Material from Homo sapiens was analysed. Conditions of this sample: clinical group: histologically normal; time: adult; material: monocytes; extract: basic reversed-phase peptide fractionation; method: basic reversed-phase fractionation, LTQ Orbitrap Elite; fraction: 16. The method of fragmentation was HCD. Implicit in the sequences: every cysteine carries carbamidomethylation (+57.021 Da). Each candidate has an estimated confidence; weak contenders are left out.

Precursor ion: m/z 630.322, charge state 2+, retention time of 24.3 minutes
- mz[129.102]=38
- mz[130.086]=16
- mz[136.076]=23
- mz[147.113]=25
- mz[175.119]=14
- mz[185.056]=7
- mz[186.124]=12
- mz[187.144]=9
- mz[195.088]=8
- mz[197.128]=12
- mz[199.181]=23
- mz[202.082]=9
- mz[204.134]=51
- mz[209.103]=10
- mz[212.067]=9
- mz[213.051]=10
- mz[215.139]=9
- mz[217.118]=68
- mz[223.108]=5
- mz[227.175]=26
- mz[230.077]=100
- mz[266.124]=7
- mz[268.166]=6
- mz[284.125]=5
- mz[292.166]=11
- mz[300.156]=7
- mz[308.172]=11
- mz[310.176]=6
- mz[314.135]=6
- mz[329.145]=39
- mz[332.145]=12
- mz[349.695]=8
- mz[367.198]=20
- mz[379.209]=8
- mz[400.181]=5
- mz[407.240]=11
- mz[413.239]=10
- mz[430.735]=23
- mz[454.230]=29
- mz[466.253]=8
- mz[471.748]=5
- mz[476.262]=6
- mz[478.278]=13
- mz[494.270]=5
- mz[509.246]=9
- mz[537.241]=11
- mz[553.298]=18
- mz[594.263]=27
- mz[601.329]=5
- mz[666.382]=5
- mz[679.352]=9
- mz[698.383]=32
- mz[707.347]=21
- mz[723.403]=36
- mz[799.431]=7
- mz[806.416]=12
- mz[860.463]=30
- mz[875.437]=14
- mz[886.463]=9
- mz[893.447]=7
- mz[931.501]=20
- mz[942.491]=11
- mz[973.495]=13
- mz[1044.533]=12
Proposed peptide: N(deam)NVAHGIVSYGK
Estimated probability: 0.75
Runners-up: NN(deam)VAHGIVSYGK (confidence 0.25)
Same sequence; the site is what is uncertain.
Species: Homo sapiens | Neutral mass: 1258.629 Da
Ion assignments for the first candidate:
ion	m/z
y1-H2O	129.102
y1-NH3	130.086
imm(Y)	136.076
y1	147.113
y2-H2O	186.124
int HG	195.088
a2	202.082
y2	204.134
int AH	209.103
b2-H2O	212.067
b2-NH3	213.051
b2	230.077
int AHG	266.124
int VAH	308.172
b3	329.145
y3	367.198
int AHGI	379.209
b4	400.181
int HGIV	407.240
y8++	430.735
y4	454.230
y9++	466.253
a5	509.246
b5	537.241
y5	553.298
b6	594.263
y6	666.382
a7	679.352
b7	707.347
y7	723.403
b8	806.416
y8	860.463
b9-H2O	875.437
b9	893.447
y9	931.501